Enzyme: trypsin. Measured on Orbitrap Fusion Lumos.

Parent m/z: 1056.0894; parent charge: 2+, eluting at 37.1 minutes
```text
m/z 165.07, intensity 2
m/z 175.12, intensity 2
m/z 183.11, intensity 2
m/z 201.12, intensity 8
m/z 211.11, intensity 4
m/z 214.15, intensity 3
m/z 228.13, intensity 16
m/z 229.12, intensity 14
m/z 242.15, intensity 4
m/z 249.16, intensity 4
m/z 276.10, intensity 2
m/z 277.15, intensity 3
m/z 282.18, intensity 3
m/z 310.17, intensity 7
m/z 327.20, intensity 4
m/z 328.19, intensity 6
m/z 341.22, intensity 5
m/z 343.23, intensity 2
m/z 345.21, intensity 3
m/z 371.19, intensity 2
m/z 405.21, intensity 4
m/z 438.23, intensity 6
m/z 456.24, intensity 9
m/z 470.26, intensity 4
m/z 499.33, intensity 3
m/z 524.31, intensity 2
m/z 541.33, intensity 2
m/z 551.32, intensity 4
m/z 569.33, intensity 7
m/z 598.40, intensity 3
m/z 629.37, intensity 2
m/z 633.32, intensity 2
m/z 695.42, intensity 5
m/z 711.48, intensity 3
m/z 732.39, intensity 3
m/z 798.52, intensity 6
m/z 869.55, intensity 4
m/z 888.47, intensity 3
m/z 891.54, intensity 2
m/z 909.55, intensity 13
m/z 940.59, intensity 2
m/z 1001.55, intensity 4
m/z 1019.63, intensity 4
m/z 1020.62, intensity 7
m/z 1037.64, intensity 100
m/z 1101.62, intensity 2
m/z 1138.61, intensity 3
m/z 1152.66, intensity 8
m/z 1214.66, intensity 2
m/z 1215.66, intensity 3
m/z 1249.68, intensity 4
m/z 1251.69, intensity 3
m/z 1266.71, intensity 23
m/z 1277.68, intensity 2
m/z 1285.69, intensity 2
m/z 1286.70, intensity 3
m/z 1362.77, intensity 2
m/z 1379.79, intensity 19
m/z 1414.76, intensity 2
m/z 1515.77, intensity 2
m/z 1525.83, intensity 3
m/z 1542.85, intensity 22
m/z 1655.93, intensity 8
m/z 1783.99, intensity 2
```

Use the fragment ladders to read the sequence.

Precursor neutral mass is 2110.164 Da (m/z 1056.0894, charge state 2+).

y series (read from the C-terminus; start 19.018, water plus a proton):
y(n) 343.23: +324.21 = a stretch of undetermined residues
y(n) 499.33: +156.10 = R
y(n) 598.40: +99.07 = V
y(n) 711.48: +113.08 = L/I
y(n) 798.52: +87.04 = S
y(n) 869.55: +71.03 = A
y(n) 940.59: +71.04 = A
y(n) 1037.64: +97.05 = P
y(n) 1152.66: +115.02 = D
y(n) 1266.71: +114.05 = N
y(n) 1379.79: +113.08 = L/I
y(n) 1542.85: +163.06 = Y
y(n) 1655.93: +113.08 = L/I
y(n) 1783.99: +128.06 = Q
From the final y ion to the full peptide (MH+): 327.18 = a stretch of undetermined residues

b fragments, read from the N-terminus, starting with one proton (1.007):
b2 229.12: +228.11 = possibly D + L/I, or E + V, or M + P (order not shown)
b3 328.19: +99.07 = V
b4 456.24: +128.05 = Q
b5 569.33: +113.09 = L/I
b6 732.39: +163.06 = Y

Sequence with mass gaps: [228.11 Da]VQLYLNDPAASLVR[324.21 Da]. Leu and Ile weigh the same, so both are written L.

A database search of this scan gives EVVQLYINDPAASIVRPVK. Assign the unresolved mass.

EV weighs 228.111, for the gap of 228.11.
PVK weighs 324.216, for the gap of 324.21.
Total: 2110.179 Da calculated, 2110.164 Da from the precursor.

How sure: 99%
Annotation: 201.12 (a2), 211.11 (b2-H2O), 214.15 (int. QL-CO), 228.13 (int. VQ), 229.12 (b2), 242.15 (int. QL), 249.16 (int. LY-CO), 277.15 (int. LY), 310.17 (b3-H2O), 327.20 (int. VVQ), 328.19 (b3), 341.22 (int. VQL), 343.23 (y3), 405.21 (int. QLY), 438.23 (b4-H2O), 456.24 (b4), 499.33 (y4), 541.33 (a5), 551.32 (b5-H2O), 569.33 (b5), 598.40 (y5), 711.48 (y6), 732.39 (b6), 798.52 (y7), 869.55 (y8), 940.59 (y9), 1019.63 (y10-H2O), 1020.62 (y10-NH3), 1037.64 (y10), 1152.66 (y11), 1249.68 (y12-NH3), 1266.71 (y12), 1362.77 (y13-NH3), 1379.79 (y13), 1525.83 (y14-NH3), 1542.85 (y14), 1655.93 (y15), 1783.99 (y16)